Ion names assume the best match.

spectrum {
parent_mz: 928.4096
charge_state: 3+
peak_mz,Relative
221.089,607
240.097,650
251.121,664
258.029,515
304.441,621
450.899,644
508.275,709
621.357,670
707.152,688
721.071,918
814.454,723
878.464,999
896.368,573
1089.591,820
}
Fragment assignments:
- 508.275: y4
- 621.357: y5
- 878.464: y7
- 1089.591: y9-64
Top hit: YEDSQQEEAQYGAMFQEQLM(+15.99)TLK (confidence 0.60)
Neutral mass: 2782.207 Da

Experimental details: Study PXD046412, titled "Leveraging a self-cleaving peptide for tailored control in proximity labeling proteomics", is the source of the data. The biological material was derived from Homo sapiens. Recorded for this sample: material: cells; extract: streptavidin pull-down of biotinylated proteins. Digestion: trypsin. Spectra from Q Exactive HF. Note that fragments of known charge are reported as if singly charged.